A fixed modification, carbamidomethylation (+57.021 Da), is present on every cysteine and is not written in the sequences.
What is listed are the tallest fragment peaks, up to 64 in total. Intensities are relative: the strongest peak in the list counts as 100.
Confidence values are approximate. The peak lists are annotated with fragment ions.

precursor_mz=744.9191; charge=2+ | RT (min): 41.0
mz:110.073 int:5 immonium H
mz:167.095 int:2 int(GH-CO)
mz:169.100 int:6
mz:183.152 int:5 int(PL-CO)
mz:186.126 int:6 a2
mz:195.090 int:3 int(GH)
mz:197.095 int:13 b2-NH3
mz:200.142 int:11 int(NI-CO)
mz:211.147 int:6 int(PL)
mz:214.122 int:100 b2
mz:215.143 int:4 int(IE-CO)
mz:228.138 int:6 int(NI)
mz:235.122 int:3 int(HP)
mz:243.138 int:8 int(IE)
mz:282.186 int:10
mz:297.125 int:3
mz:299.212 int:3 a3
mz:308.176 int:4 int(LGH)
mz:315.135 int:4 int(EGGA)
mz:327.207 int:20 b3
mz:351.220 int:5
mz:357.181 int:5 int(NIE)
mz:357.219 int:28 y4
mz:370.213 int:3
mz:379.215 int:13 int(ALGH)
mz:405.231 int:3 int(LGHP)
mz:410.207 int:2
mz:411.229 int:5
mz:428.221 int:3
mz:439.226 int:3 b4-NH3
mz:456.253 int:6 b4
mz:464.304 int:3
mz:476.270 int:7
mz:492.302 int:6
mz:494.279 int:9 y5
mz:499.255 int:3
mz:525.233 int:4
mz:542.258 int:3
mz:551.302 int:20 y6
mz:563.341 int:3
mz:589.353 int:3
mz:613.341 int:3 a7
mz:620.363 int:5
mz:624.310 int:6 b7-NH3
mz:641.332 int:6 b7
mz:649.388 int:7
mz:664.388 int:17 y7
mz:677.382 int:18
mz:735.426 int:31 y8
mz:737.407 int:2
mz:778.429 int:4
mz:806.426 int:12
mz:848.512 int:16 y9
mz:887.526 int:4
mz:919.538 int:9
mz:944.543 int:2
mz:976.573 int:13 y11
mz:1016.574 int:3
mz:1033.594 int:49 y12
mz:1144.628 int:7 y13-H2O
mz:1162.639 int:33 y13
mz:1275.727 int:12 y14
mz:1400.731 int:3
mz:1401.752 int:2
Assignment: VNIEGGAIALGHPLGA
Match probability: 99%
Other candidates: none close
Monoisotopic mass: 1487.8096 Da; Matched intensity: 77%; Bonds covered: 10 of 15; Source protein: Acetyl-CoA acetyltransferase, cytosolic (ACAT2, Q9BWD1); Protein positions: 342-357; Taxon: Homo sapiens; Stretches of unproven order: V1-N2, G6-A7, P13-A16

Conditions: organism=Homo sapiens. These are HCD spectra.